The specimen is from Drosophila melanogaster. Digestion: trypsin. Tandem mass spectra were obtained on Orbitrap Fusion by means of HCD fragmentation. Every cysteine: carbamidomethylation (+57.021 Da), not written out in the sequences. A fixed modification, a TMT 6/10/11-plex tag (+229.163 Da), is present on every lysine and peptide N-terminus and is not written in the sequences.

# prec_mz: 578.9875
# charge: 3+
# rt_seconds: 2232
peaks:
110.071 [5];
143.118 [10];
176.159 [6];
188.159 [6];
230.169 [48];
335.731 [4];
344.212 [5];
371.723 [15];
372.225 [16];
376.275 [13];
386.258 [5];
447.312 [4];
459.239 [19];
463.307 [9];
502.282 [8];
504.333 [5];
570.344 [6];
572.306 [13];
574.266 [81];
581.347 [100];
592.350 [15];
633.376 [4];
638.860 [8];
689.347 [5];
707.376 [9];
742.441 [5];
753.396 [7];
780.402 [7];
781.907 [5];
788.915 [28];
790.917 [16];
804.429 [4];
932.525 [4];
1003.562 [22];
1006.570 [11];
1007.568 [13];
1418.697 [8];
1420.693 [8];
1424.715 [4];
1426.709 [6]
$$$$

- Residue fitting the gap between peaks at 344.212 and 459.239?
  Difference 115.027, in line with aspartate (D) (residue mass 115.027).

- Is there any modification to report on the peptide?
  Negative.

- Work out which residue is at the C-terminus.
  Lysine (K)

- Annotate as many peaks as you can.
  376.275  y1 +K
463.307  y2 +S
592.350  y3 +E
707.376  y4 +D
581.347  y6++ +PK
638.860  y7++ +D
344.212  b1 +N
459.239  b2 +D
574.266  b3 +D
572.306  b6++ +PKD
570.344  int(DPK)
230.169  tag ion

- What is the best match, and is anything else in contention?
  NDDPKDESK (prob. 0.99)

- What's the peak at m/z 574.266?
  Assignment for m/z 574.266: b3, i.e. the first 3 residues (NDD), charge 1+.